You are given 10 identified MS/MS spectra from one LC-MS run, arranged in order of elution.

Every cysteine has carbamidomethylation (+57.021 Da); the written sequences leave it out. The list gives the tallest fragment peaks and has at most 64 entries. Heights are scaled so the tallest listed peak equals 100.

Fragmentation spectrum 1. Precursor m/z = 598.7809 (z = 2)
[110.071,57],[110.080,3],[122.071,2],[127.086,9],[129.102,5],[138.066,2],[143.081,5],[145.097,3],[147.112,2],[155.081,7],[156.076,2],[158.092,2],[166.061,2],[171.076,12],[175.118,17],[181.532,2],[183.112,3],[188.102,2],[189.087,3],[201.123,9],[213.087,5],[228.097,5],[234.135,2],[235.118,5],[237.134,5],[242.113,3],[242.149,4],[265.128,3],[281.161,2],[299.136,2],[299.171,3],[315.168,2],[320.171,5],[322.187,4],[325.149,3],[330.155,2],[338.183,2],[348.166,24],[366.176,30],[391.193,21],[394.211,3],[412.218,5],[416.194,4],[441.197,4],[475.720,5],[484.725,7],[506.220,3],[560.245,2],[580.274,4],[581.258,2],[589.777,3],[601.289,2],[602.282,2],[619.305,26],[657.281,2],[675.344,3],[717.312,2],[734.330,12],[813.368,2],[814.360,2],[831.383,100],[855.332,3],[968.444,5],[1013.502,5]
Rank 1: EVHPDIDSER 0.99
PTMs: none
Calculated monoisotopic mass: 1195.5469 Da
Backbone bonds with an ion: 7 of 9
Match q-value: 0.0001
Order not fixed by the main ion series: E1-V2, S8-E9
Fragment annotation: 175.118: y1 | 391.193: y3 | 506.220: y4 | 619.305: y5 | 734.330: y6 | 831.383: y7 | 416.194: y7++ | 968.444: y8 | 484.725: y8++ | 366.176: b3 | 158.092: y1-NH3 | 601.289: y5-H2O | 602.282: y5-NH3 | 813.368: y7-H2O | 814.360: y7-NH3 | 475.720: y8-H2O++ | 348.166: b3-H2O | 560.245: b5-H2O | 201.123: a2 | 338.183: a3 | 589.777: precursor-H2O++ | 213.087: int PD | 235.118: int HP | 237.134: int VH | 441.197: int PDID | 110.071: H immonium

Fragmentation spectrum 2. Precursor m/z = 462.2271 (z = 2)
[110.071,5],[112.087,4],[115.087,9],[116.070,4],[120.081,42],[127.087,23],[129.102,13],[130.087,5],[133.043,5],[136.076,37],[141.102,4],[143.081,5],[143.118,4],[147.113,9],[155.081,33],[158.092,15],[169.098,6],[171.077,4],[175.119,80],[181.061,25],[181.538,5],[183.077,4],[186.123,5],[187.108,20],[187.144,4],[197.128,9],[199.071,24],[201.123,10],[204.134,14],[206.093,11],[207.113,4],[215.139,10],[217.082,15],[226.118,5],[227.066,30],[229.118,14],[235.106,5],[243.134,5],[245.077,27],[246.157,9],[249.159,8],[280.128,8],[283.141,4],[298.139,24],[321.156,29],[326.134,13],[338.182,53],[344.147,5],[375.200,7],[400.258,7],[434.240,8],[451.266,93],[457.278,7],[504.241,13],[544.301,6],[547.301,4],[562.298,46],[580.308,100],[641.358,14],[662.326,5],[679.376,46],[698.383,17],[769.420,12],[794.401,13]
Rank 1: EDVELYR 0.99
PTMs: none
Calculated monoisotopic mass: 922.4396 Da
Backbone bonds with an ion: 6 of 6
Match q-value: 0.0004
Order not fixed by the main ion series: none
Fragment annotation: 175.119: y1 | 338.182: y2 | 451.266: y3 | 580.308: y4 | 679.376: y5 | 794.401: y6 | 245.077: b2 | 344.147: b3 | 158.092: y1-NH3 | 321.156: y2-NH3 | 434.240: y3-NH3 | 562.298: y4-H2O | 227.066: b2-H2O | 326.134: b3-H2O | 217.082: a2 | 201.123: int VE-CO | 215.139: int EL-CO | 229.118: int VE | 243.134: int EL | 112.087: R-NH3 immonium | 136.076: Y immonium

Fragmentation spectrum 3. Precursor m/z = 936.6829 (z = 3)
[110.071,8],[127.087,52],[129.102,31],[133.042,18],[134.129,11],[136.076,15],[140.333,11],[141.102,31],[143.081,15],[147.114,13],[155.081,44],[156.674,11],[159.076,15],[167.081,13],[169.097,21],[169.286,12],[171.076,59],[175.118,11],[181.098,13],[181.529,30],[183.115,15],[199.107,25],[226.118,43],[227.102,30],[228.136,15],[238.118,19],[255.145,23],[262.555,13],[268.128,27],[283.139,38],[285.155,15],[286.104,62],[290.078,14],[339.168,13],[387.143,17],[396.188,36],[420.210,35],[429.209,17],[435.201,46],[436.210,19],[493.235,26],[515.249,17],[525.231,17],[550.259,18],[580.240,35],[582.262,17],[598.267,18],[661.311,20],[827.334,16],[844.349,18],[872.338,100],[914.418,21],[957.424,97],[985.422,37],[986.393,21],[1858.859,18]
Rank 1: RYDYCNIPECEEECM(ox)YCSGEK 0.90
PTMs: oxidation on M15
Calculated monoisotopic mass: 2807.0278 Da
Backbone bonds with an ion: 7 of 20
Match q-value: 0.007
Order not fixed by the main ion series: R1-D3, C5-N6, P8-Y16, S18-E20
Fragment annotation: 147.114: y1 | 420.210: y4 | 580.240: y5 | 435.201: b3 | 598.267: b4 | 872.338: b6 | 985.422: b7 | 129.102: y1-H2O | 844.349: a6 | 957.424: a7 | 133.042: C(cam) immonium | 136.076: Y immonium

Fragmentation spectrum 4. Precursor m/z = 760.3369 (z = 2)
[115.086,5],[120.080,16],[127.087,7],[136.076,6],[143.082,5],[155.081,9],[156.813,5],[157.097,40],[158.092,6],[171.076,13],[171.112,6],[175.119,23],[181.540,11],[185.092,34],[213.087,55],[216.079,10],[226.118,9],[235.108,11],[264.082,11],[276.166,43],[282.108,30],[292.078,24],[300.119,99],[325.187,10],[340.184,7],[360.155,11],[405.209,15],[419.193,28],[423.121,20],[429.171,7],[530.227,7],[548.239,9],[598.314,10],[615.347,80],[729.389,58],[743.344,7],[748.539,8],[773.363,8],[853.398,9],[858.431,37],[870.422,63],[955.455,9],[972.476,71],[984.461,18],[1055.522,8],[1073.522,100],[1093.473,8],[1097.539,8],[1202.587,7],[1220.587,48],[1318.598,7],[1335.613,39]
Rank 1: CMMLNPPNVCQR 0.99
PTMs: only the fixed ones
Calculated monoisotopic mass: 1518.6564 Da
Backbone bonds with an ion: 6 of 11
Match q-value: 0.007
Order not fixed by the main ion series: C1-M2, P7-Q11
Fragment annotation: 175.119: y1 | 773.363: y6 | 870.422: y7 | 984.461: y8 | 1097.539: y9 | 292.078: b2 | 423.121: b3 | 158.092: y1-NH3 | 853.398: y7-NH3 | 264.082: a2
Another precursor seems to contribute: SPDFTNENPLETR/2 at m/z 760.35, with 185.092: b2 | 276.166: y2 | 300.119: b3 | 405.209: y3 | 615.347: y5 | 729.389: y6 | 858.431: y7 | 972.476: y8 | 1073.522: y9 | 1220.587: y10 | 1335.613: y11

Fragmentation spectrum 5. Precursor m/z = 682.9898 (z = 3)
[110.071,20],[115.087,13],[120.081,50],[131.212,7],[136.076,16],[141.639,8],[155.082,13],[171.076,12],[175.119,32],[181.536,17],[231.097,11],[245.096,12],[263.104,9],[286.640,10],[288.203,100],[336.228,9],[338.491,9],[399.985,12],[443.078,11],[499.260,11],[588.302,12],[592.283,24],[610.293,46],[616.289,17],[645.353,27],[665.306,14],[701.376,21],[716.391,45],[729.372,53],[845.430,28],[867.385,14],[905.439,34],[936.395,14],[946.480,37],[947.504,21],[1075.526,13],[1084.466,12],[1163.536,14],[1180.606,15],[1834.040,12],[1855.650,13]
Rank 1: GSIHSQPCSFTEAEIDIR 0.90
PTMs: only the fixed ones
Calculated monoisotopic mass: 2045.9477 Da
Backbone bonds with an ion: 8 of 17
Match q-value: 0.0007
Order not fixed by the main ion series: G1-Q6, P7-C8, S9-F10, E14-D16
Fragment annotation: 175.119: y1 | 288.203: y2 | 645.353: y5 | 716.391: y6 | 845.430: y7 | 946.480: y8 | 610.293: b6 | 867.385: b8 | 1075.526: y9-H2O | 592.283: b6-H2O | 936.395: b9-H2O | 231.097: int TE | 110.071: H immonium | 120.081: F immonium

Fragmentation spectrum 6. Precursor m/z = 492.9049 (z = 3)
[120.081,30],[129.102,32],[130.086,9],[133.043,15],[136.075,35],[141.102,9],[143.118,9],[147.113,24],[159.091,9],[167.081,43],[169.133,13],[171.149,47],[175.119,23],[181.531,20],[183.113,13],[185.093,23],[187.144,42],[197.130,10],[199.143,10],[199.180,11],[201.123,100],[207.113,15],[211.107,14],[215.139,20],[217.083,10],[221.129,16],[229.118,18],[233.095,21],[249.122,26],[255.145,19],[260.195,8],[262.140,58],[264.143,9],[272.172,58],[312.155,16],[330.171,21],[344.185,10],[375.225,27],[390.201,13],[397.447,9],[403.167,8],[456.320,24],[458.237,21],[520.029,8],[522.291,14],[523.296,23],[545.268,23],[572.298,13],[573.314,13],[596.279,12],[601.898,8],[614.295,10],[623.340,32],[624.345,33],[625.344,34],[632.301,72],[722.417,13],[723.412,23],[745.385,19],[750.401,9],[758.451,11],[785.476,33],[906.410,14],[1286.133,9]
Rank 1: DITLECISSGEPR 0.99
PTMs: only the fixed ones
Calculated monoisotopic mass: 1475.6926 Da
Backbone bonds with an ion: 9 of 12
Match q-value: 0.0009
Order not fixed by the main ion series: D1-I2, L4-E5, G10-E11
Fragment annotation: 175.119: y1 | 272.172: y2 | 458.237: y4 | 545.268: y5 | 632.301: y6 | 745.385: y7 | 229.118: b2 | 330.171: b3 | 572.298: b5 | 255.145: y2-NH3 | 614.295: y6-H2O | 211.107: b2-H2O | 312.155: b3-H2O | 201.123: a2 | 403.167: int LEC | 133.043: C(cam) immonium

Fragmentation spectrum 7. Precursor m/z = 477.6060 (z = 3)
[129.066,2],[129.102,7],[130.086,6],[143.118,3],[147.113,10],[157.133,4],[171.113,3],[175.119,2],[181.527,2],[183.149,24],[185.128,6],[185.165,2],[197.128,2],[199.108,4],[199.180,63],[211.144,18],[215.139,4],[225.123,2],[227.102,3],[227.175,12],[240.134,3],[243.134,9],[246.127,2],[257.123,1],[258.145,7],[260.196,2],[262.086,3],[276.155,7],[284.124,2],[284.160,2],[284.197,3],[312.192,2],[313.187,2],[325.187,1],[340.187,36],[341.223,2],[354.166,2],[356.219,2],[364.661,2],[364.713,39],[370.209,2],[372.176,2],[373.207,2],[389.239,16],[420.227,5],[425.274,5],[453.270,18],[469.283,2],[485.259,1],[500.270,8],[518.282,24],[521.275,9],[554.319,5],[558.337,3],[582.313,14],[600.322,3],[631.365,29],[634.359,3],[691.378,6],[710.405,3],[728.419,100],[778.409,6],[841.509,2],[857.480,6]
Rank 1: IAVIGAGASGLTCIK 0.90
PTMs: only the fixed ones
Calculated monoisotopic mass: 1429.7963 Da
Backbone bonds with an ion: 9 of 14
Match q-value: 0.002
Order not fixed by the main ion series: I1-A2, I4-A8
Fragment annotation: 147.113: y1 | 260.196: y2 | 420.227: y3 | 521.275: y4 | 634.359: y5 | 691.378: y6 | 778.409: y7 | 185.128: b2 | 284.197: b3 | 129.102: y1-H2O | 130.086: y1-NH3 | 157.133: a2

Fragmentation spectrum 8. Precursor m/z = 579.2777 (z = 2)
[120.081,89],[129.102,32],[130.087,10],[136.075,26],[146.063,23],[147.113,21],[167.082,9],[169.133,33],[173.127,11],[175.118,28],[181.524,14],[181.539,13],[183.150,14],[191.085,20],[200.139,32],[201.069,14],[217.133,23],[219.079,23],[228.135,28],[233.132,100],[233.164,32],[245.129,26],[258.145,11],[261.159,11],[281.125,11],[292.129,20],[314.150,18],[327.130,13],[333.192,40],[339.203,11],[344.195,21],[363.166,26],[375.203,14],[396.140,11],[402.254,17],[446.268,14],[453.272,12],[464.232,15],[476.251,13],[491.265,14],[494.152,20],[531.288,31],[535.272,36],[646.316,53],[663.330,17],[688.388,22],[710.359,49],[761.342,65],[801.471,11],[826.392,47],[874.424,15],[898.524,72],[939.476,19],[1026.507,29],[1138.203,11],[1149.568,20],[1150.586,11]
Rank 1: MSIYQAMWK 0.99
PTMs: none
Calculated monoisotopic mass: 1156.5409 Da
Backbone bonds with an ion: 8 of 8
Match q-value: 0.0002
Order not fixed by the main ion series: none
Fragment annotation: 147.113: y1 | 333.192: y2 | 464.232: y3 | 535.272: y4 | 663.330: y5 | 826.392: y6 | 939.476: y7 | 1026.507: y8 | 219.079: b2 | 129.102: y1-H2O | 130.087: y1-NH3 | 201.069: b2-H2O | 314.150: b3-H2O | 191.085: a2 | 363.166: int YQA | 476.251: int IYQA | 136.075: Y immonium

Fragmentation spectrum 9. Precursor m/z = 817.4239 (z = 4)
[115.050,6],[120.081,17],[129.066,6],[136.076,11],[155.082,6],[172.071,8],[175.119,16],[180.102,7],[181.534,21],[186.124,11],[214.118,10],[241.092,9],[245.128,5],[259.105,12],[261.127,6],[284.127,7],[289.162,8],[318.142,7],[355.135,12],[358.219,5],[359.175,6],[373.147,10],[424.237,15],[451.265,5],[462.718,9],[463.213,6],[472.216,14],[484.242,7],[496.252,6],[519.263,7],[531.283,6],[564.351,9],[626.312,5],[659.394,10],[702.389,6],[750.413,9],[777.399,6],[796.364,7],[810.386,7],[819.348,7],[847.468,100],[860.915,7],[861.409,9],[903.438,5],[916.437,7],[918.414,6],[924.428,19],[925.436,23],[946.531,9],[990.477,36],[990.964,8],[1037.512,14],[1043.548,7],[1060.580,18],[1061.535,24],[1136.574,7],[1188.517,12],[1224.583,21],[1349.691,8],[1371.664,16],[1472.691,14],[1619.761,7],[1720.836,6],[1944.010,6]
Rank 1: IM(ox)PHTEAQIVNVETGELTNLNVPGELYIR 0.99
PTMs: oxidation on M2
Calculated monoisotopic mass: 3265.6653 Da
Backbone bonds with an ion: 14 of 28
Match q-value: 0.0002
Order not fixed by the main ion series: I1-M2, P3-A7, N11-V12, E13-T18, N19-L20, G24-E25, Y27-I28
Fragment annotation: 175.119: y1 | 451.265: y3 | 564.351: y4 | 750.413: y6 | 847.468: y7 | 424.237: y7++ | 946.531: y8 | 1060.580: y9 | 261.127: b2 | 796.364: b7 | 924.428: b8 | 462.718: b8++ | 1037.512: b9 | 519.263: b9++ | 1136.574: b10 | 1349.691: b12 | 990.477: b18++ | 1043.548: y9-NH3 | 1619.761: b15-NH3 | 810.386: b15-NH3++ | 155.082: int PG | 186.124: int VN-CO | 214.118: int VN | 136.076: Y immonium | 925.436: b8 13C

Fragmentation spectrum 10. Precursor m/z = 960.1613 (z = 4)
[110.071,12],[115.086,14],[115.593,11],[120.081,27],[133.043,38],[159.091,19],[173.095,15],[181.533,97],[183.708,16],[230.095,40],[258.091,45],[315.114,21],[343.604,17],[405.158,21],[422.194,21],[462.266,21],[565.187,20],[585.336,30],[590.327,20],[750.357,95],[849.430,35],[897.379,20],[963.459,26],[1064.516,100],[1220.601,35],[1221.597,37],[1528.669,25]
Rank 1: GPCPDGHFYLEDSASCLPCFCFGVTNVCQSSLR 0.90
PTMs: only the fixed ones
Calculated monoisotopic mass: 3836.6150 Da
Backbone bonds with an ion: 8 of 32
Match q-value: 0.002
Order not fixed by the main ion series: G1-C3, P4-F22, G23-V24, S30-R33
Fragment annotation: 462.266: y4 | 590.327: y5 | 750.357: y6 | 849.430: y7 | 963.459: y8 | 1064.516: y9 | 1220.601: y11 | 315.114: b3 | 230.095: int PC-CO | 258.091: int PC | 405.158: int PCF | 565.187: int PCFC | 110.071: H immonium | 120.081: F immonium | 133.043: C(cam) immonium | 1221.597: y11 13C

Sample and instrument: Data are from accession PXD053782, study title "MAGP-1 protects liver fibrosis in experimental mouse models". The sample analysed here came from Mus musculus. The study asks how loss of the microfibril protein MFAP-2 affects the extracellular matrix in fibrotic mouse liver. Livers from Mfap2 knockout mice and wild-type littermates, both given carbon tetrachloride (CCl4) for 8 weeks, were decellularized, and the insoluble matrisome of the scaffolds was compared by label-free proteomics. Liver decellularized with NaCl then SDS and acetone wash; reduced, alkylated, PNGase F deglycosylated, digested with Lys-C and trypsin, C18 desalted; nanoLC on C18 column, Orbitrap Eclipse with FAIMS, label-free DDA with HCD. Sample conditions: material: liver extracellular matrix scaffold; genotype: wild type (Mfap2+/+ littermate); treatment: carbon tetrachloride (CCl4) injection; time: 8 weeks of CCl4; extract: decellularized insoluble matrix, in-solution digest. Proteolysis was carried out with trypsin. Peptide fragmentation: HCD.